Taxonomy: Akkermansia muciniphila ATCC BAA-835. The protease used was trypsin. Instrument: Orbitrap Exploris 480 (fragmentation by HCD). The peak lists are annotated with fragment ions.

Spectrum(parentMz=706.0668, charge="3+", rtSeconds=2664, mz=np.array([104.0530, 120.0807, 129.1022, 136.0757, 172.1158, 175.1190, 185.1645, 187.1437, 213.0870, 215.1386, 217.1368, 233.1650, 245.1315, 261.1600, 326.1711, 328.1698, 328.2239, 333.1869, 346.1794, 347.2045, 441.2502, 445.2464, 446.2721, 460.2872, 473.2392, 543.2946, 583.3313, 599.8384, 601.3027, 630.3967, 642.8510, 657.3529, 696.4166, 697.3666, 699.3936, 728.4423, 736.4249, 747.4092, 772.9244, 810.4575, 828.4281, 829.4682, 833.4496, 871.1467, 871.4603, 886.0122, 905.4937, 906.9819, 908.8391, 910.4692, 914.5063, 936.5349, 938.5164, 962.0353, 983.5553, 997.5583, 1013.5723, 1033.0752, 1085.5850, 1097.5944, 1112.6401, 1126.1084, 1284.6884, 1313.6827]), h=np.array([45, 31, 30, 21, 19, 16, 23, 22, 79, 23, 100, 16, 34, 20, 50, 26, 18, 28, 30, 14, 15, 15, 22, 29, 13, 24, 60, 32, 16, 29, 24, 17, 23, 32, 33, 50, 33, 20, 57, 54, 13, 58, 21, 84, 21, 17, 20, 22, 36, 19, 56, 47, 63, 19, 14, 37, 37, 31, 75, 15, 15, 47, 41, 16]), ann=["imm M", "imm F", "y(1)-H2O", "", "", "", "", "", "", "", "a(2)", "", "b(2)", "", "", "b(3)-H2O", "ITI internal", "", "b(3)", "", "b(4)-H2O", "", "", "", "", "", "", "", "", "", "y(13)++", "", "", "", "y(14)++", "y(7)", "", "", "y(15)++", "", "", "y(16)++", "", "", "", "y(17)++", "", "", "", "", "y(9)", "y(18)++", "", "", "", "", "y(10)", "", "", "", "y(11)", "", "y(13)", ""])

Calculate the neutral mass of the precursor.
2115.179 Da, found by subtracting 1.00728 from the m/z and multiplying the difference by 3.

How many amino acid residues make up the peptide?
The peptide has 20 residues.

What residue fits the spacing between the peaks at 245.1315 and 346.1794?
The residue matching the gap of 101.0479 is threonine (T), residue mass 101.0477.

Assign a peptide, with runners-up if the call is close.
MITILFIGDVVGEPGRTAVK
Confidence: 99%
Also possible: -

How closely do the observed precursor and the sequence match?
m/z calculated: 706.0660. Resulting error: +1.1 ppm.